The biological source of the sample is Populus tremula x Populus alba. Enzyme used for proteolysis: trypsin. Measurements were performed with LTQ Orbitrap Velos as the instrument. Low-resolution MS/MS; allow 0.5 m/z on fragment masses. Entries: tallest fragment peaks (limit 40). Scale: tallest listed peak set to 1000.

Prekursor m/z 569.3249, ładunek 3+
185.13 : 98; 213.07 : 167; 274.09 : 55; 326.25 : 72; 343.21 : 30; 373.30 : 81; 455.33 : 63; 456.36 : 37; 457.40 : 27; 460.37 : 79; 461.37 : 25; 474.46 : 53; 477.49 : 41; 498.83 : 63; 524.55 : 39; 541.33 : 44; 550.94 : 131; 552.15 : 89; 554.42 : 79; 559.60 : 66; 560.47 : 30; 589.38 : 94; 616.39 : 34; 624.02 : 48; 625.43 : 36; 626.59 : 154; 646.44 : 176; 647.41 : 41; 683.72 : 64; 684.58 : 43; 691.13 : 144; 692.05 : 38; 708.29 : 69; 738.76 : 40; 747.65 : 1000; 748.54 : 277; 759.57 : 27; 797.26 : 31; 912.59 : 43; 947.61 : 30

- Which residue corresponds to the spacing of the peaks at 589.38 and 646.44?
  Between the peaks lies a gap of 57.06, matching glycine (G), for which the residue mass is 57.02.

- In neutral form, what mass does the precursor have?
  Neutral mass: 1704.953 Da; formula: (m/z − 1.00728) × 3.

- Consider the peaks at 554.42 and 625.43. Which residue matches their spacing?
  Spacing 71.01 -> alanine (A), residue mass 71.04.

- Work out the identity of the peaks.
  * 185.13 = a2
* 213.07 = b2
* 274.09 = y2
* 326.25 = b3
* 373.30 = y3
* 455.33 = b4
* 460.37 = y4
* 461.37 = y4+i
* 474.46 = b8^2
* 477.49 = y8^2
* 541.33 = y9^2
* 554.42 = b5
* 559.60 = b10^2
* 589.38 = y5
* 624.02 = b11^2
* 625.43 = b6
* 626.59 = y11^2
* 646.44 = y6
* 647.41 = y6+i
* 691.13 = y12^2
* 747.65 = y13^2
* 759.57 = y7
* 947.61 = b8

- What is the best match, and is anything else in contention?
  1) LVLEVAQH(cam)LGESVVR | fairly confident

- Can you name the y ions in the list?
  y2, y3, y4, y5, y6, y7, y8, y9, y11, y12 and y13.

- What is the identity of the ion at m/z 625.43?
  m/z 625.43 = b6; the first 6 residues (LVLEVA), charge 1+.

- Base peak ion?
  The annotation at m/z 747.65 is y13^2, which stands for the last 13 residues (LEVAQHLGESVVR), charge 2+.

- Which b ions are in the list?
  b2, b3, b4, b5, b6, b8, b10 and b11.